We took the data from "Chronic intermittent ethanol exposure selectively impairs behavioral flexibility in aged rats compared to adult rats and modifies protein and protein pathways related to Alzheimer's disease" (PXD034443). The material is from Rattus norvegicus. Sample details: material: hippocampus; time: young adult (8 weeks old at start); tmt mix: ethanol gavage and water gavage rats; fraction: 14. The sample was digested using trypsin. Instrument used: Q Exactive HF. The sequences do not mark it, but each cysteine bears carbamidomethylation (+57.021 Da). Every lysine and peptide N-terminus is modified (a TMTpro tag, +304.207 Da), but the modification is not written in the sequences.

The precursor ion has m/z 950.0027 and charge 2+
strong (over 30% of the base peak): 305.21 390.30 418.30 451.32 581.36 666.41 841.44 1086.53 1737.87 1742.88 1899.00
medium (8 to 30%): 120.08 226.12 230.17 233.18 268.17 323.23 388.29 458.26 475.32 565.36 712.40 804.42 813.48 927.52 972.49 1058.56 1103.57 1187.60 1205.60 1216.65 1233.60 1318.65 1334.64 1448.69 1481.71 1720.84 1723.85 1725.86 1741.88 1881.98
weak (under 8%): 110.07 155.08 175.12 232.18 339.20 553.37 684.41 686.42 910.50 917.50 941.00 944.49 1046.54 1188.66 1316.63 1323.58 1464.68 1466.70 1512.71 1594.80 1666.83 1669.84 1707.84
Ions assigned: y1 +K 451.32, y2 +N 565.36, y3 +T 666.41, y4 +F 813.48, y5 +N 927.52, y6 +M 1058.56, y7 +E 1187.60, y8 +M 1318.65, y9 +Y 1481.71, b1 +I 418.30, b2 +Y 581.36, b3 +M 712.40, b4 +E 841.44, b5 +M 972.49, b6 +N 1086.53, b7 +F 1233.60, b8 +T 1334.64, b9 +N 1448.69, y5-NH3 910.50, y9-NH3 1464.68, b8-H2O 1316.63, a1 390.30, a2 553.37, a3 684.41, a5 944.49, a7 1205.60, p-H2O++ 941.00, p 1899.00, immonium F 120.08, cleaved tag 305.21
Possible peptides:
#1 IYMEMNFTNK	0.99
Modifications: only the fixed ones
Chemical formula: C73[13C]14H137N15[15N]4O23S2
Monoisotopic mass: 1897.9927 Da
Mass error: -1.0 ppm
Cleavages seen: 9 of 9
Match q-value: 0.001
Neutral mass: 1897.991 Da